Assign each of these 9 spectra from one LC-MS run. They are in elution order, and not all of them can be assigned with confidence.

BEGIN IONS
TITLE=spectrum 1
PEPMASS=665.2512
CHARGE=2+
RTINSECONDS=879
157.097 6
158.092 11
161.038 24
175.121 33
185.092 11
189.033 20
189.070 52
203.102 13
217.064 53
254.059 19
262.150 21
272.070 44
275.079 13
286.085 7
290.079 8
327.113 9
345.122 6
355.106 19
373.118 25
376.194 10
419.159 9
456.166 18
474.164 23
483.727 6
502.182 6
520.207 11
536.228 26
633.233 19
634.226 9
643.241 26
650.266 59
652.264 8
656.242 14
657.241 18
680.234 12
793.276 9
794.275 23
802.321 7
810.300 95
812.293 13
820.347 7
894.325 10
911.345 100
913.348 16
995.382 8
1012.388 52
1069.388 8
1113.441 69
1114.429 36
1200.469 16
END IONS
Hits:
1) M(ox)S(-h2o)TTTC(cam)NC(cam)NSR, 0.90
Theoretical neutral mass: 1328.4908 Da | Bond coverage: 9 of 10 | Observed mass: 1328.488 Da
Identified fragments: 158.092 [y1-NH3], 175.121 [y1], 185.092 [internal-TT-H2O], 189.070 [a2], 203.102 [internal-TT], 217.064 [b2], 262.150 [y2], 275.079 [internal-C(cam)N], 376.194 [y3], 419.159 [b4], 520.207 [b5], 536.228 [y4], 633.233 [y5-NH3], 650.266 [y5], 656.242 [precursor-H2O++], 680.234 [b6], 793.276 [y6-NH3], 794.275 [b7], 810.300 [y6], 894.325 [y7-NH3], 911.345 [y7], 1012.388 [y8], 1113.441 [y9]

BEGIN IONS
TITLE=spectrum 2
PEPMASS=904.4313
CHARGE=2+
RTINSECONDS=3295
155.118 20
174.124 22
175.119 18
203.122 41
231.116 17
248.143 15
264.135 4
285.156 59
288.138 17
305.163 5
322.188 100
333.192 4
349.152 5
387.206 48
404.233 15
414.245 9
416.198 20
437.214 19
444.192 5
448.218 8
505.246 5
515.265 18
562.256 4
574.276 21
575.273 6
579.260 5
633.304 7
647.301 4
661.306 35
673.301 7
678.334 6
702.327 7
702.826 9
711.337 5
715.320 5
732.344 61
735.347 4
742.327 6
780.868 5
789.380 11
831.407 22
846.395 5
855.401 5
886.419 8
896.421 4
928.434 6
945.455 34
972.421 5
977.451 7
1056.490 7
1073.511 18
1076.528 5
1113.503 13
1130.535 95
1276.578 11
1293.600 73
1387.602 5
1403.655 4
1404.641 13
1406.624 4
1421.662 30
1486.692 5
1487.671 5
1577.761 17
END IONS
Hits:
1) VMK(fo)QYGQNVASHDFR, 0.90
Theoretical neutral mass: 1806.8472 Da | Bond coverage: 13 of 14 | Observed mass: 1806.848 Da
Identified fragments: 175.119 [y1], 203.122 [a2], 231.116 [b2], 285.156 [internal-K(fo)Q], 288.138 [internal-MK(fo)], 305.163 [y2-NH3], 322.188 [y2], 349.152 [internal-QYG], 387.206 [b3], 416.198 [internal-MK(fo)Q], 437.214 [y3], 448.218 [internal-K(fo)QY], 515.265 [b4], 574.276 [y4], 579.260 [internal-MK(fo)QY], 647.301 [y11++], 661.306 [y5], 678.334 [b5], 702.327 [y12-H2O++], 702.826 [y12-NH3++], 711.337 [y12++], 715.320 [y6-NH3], 732.344 [y6], 735.347 [b6], 780.868 [y13-NH3++], 789.380 [y13++], 831.407 [y7], 928.434 [y8-NH3], 945.455 [y8], 977.451 [b8], 1056.490 [y9-NH3], 1073.511 [y9], 1076.528 [b9], 1113.503 [y10-NH3], 1130.535 [y10], 1276.578 [y11-NH3], 1293.600 [y11], 1403.655 [y12-H2O], 1404.641 [y12-NH3], 1421.662 [y12], 1486.692 [b13], 1577.761 [y13]

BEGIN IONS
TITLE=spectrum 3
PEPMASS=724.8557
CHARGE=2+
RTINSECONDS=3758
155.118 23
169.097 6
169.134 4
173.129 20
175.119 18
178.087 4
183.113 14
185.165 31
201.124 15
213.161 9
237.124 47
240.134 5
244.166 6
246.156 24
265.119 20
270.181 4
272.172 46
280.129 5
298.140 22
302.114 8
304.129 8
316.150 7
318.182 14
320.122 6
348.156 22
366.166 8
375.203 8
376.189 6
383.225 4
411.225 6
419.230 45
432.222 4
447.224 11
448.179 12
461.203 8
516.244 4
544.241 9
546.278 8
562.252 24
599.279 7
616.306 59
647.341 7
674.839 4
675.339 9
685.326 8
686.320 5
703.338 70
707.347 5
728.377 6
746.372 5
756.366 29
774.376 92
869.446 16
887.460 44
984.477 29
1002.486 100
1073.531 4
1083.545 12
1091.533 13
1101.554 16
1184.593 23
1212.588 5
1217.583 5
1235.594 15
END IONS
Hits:
1) TYTVD(-h2o)IASPSGEAR, 0.75
2) TYT(-h2o)VDIASPSGEAR, 0.10
3) anything else, 0.15
Same sequence; the site is what is uncertain.
Observed mass: 1447.697 Da
Identified fragments for the leading candidate: 173.129 [internal-TV-CO], 175.119 [y1], 183.113 [internal-TV-H2O], 201.124 [internal-TV], 237.124 [a2], 246.156 [y2], 265.119 [b2], 280.129 [internal-TVD(-h2o)-H2O], 298.140 [internal-TVD(-h2o)], 348.156 [b3-H2O], 366.166 [b3], 375.203 [y3], 411.225 [internal-TVD(-h2o)I], 432.222 [y4], 447.224 [b4-H2O], 461.203 [internal-YTVD(-h2o)], 544.241 [b5-H2O], 562.252 [b5], 599.279 [y6-NH3], 616.306 [y6], 647.341 [a6], 675.339 [b6], 685.326 [y7-H2O], 703.338 [y7], 746.372 [b7], 756.366 [y8-H2O], 774.376 [y8], 869.446 [y9-H2O], 887.460 [y9], 984.477 [y10], 1083.545 [y11], 1184.593 [y12]

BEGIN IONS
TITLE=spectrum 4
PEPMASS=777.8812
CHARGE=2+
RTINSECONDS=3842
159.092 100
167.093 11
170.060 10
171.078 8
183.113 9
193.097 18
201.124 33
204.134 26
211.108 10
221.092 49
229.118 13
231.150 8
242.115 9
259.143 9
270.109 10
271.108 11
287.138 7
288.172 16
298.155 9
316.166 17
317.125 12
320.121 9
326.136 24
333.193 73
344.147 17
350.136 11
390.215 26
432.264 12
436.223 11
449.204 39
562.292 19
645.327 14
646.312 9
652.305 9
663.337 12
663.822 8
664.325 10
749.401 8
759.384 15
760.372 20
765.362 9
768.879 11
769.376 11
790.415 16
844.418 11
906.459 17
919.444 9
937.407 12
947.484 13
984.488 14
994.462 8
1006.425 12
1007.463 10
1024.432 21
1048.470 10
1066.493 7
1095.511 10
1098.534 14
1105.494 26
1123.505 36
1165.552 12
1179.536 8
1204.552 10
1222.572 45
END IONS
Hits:
1) EVDINH(cam)GDSVVWK, 0.75
2) anything else, 0.25
Observed mass: 1553.748 Da
Identified fragments: 159.092 [Imm-W], 201.124 [a2], 211.108 [b2-H2O], 229.118 [b2], 316.166 [y2-NH3], 326.136 [b3-H2O], 333.193 [y2], 344.147 [b3], 432.264 [y3], 663.822 [y11++], 664.325 [y11++ isotope], 765.362 [b6], 768.879 [precursor-H2O++], 769.376 [precursor-NH3++], 790.415 [y7], 937.407 [b8], 984.488 [y8], 1006.425 [b9-H2O], 1024.432 [b9], 1095.511 [a10], 1098.534 [y9], 1105.494 [b10-H2O], 1123.505 [b10], 1204.552 [b11-H2O], 1222.572 [b11]

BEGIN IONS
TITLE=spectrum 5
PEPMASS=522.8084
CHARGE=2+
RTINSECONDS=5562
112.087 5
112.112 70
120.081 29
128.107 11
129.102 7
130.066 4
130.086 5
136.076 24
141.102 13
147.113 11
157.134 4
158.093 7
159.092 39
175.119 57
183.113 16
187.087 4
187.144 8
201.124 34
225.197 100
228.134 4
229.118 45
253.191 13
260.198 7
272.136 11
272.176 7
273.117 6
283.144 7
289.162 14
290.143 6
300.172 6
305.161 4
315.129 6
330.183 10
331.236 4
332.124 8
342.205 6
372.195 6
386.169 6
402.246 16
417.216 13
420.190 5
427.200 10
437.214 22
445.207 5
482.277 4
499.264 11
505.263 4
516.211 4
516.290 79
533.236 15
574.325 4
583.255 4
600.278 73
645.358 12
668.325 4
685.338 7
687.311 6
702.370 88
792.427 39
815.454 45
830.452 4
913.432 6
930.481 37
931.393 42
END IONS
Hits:
1) (+26)-LIFAENAIK, 0.70
2) anything else, 0.30
Observed mass: 1043.602 Da
Identified fragments: 112.112 [a1], 120.081 [Imm-F], 129.102 [y1-H2O], 130.086 [y1-NH3], 147.113 [y1], 225.197 [a2], 253.191 [b2], 260.198 [y2], 315.129 [internal-AEN], 331.236 [y3], 386.169 [internal-AENA], 574.325 [y5], 645.358 [y6], 792.427 [y7]

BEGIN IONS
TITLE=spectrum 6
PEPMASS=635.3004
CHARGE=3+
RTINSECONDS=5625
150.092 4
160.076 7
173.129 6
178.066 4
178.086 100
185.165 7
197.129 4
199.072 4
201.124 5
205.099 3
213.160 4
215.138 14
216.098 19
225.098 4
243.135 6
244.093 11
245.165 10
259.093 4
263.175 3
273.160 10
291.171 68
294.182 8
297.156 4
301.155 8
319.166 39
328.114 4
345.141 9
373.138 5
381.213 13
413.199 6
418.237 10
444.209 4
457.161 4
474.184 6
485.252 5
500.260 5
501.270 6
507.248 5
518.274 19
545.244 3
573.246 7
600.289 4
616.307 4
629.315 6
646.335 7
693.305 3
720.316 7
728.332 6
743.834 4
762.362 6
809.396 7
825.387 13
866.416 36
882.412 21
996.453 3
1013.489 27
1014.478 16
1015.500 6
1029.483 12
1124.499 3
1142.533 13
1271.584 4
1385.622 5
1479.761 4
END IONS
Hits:
1) (ac)-YLVTNEEFGYQHSFK, 0.85
2) anything else, 0.15
Theoretical neutral mass: 1902.8788 Da | Bond coverage: 12 of 14 | Observed mass: 1902.879 Da
Identified fragments: 173.129 [internal-VT-CO], 178.086 [a1], 185.165 [internal-LV-CO], 201.124 [internal-VT], 205.099 [internal-FG], 213.160 [internal-LV], 216.098 [internal-TN], 225.098 [internal-HS], 244.093 [internal-NE], 259.093 [internal-EE], 291.171 [a2], 294.182 [y2], 301.155 [b2-H2O], 319.166 [b2], 345.141 [internal-TNE], 373.138 [internal-NEE], 381.213 [y3], 418.237 [b3], 444.209 [internal-VTNE], 474.184 [internal-TNEE], 500.260 [y4-H2O], 501.270 [b4-H2O], 507.248 [y8++], 518.274 [y4], 616.307 [b5-NH3], 629.315 [y5-NH3], 646.335 [y5], 693.305 [y11++], 743.834 [y12++], 762.362 [b6], 809.396 [y6], 866.416 [y7], 996.453 [y8-NH3], 1013.489 [y8], 1142.533 [y9], 1271.584 [y10], 1385.622 [y11]

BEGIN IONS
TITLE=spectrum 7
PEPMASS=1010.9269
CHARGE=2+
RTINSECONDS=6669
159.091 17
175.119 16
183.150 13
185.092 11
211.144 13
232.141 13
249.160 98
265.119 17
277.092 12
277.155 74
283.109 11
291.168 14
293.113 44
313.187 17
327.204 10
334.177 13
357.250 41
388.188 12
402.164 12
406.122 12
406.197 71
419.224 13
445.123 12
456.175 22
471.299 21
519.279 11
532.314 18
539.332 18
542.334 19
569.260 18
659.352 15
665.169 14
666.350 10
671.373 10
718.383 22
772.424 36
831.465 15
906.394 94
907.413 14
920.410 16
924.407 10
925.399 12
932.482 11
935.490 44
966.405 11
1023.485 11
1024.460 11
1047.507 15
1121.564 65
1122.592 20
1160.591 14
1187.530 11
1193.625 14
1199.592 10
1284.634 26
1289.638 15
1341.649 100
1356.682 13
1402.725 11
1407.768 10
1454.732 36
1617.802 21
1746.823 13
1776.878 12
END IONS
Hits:
1) MN(-nh3)C(cam)M(ox)EYAYQLWLQGSK, 0.30
2) anything else, 0.70
Observed mass: 2019.839 Da
Identified fragments: 159.091 [Imm-W], 291.168 [y3], 419.224 [y4], 532.314 [y5], 665.169 [b5], 718.383 [y6], 831.465 [y7], 1122.592 [y9], 1193.625 [y10], 1356.682 [y11]

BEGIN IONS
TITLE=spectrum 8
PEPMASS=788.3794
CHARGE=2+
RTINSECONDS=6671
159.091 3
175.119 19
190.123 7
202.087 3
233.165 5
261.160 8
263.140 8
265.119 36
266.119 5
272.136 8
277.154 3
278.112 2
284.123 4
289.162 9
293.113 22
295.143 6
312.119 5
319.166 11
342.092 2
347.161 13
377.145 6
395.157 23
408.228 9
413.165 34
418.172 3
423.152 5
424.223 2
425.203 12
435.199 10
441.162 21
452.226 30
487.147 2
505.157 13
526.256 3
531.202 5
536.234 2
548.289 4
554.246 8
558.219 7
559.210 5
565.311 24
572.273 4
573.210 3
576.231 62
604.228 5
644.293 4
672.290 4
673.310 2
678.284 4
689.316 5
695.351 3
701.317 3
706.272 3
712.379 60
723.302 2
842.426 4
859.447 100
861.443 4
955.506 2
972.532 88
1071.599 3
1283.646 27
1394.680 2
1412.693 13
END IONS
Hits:
1) YEN(-nh3)DVLFFIYNR, 0.75
2) anything else, 0.25
Observed mass: 1574.744 Da
Identified fragments: 175.119 [y1], 233.165 [internal-LF-CO], 261.160 [internal-LF], 265.119 [a2], 272.136 [y2-NH3], 277.154 [internal-IY], 278.112 [internal-YN], 289.162 [y2], 293.113 [b2], 295.143 [internal-FF], 312.119 [internal-N(-nh3)DV], 342.092 [internal-EN(-nh3)D], 408.228 [internal-LFF], 424.223 [internal-FIY], 425.203 [internal-N(-nh3)DVL], 435.199 [y3-NH3], 441.162 [internal-EN(-nh3)DV], 452.226 [y3], 487.147 [b4-H2O], 505.157 [b4], 548.289 [y4-NH3], 565.311 [y4], 576.231 [a5], 604.228 [b5], 695.351 [y5-NH3], 712.379 [y5], 842.426 [y6-NH3], 859.447 [y6], 955.506 [y7-NH3], 972.532 [y7], 1071.599 [y8], 1283.646 [y10], 1394.680 [y11-H2O], 1412.693 [y11]

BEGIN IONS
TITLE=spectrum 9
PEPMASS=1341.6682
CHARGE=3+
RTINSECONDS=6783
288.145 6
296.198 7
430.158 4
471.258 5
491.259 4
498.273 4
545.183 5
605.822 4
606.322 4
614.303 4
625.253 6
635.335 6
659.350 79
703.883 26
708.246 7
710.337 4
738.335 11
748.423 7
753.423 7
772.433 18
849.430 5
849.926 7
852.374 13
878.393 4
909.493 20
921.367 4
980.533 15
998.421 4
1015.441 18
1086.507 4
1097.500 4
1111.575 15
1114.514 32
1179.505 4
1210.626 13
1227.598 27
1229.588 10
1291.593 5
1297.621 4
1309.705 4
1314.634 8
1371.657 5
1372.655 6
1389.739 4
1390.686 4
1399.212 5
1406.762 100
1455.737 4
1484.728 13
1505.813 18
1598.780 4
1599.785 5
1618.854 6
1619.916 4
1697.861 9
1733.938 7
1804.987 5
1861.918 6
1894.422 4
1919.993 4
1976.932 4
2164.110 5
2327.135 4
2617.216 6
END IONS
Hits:
1) HVC(cam)NNLNYVISGINVYN(deam)QDADIVPVVMAHLPAGTSAR, 0.70
2) HVC(cam)NNLNYVISGINVYNQ(deam)DADIVPVVMAHLPAGTSAR, 0.15
3) HVC(cam)NNLNYVISGINVYNQDADIVPVVMAHLPAGTSAR picked at isotope +1, 0.10
Observed mass: 4021.983 Da
Identified fragments for the leading candidate: 296.198 [internal-VPV], 430.158 [internal-N(deam)QDA], 491.259 [y5], 498.273 [internal-PVVMA], 605.822 [y12++], 606.322 [y12++ isotope], 614.303 [b10++], 625.253 [b5], 635.335 [internal-PVVMAH], 659.350 [y7], 703.883 [y14++], 738.335 [b6], 753.423 [y15++], 772.433 [y8], 849.430 [b15++], 849.926 [b15++ isotope], 852.374 [b7], 909.493 [y9], 980.533 [y10], 998.421 [b8-NH3], 1015.441 [b8], 1097.500 [b9-NH3], 1111.575 [y11], 1114.514 [b9], 1210.626 [y12], 1227.598 [b10], 1297.621 [b11-NH3], 1309.705 [y13], 1314.634 [b11], 1371.657 [b12], 1372.655 [b12 isotope], 1389.739 [y14-NH3], 1406.762 [y14], 1484.728 [b13], 1505.813 [y15], 1598.780 [b14], 1599.785 [b14 isotope], 1697.861 [b15], 1733.938 [y17], 1804.987 [y18], 1919.993 [y19], 2617.216 [b23]

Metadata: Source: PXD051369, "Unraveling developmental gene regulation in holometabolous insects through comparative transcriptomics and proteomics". organism=Bombyx mori. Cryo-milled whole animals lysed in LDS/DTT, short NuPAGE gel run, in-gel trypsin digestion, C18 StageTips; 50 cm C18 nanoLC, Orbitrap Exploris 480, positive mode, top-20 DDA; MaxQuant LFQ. Sample details: material: whole animal; time: egg, freshly laid (white); stage: egg. The protease used was trypsin. The instrument was Orbitrap Exploris 480, and the fragmentation method was HCD.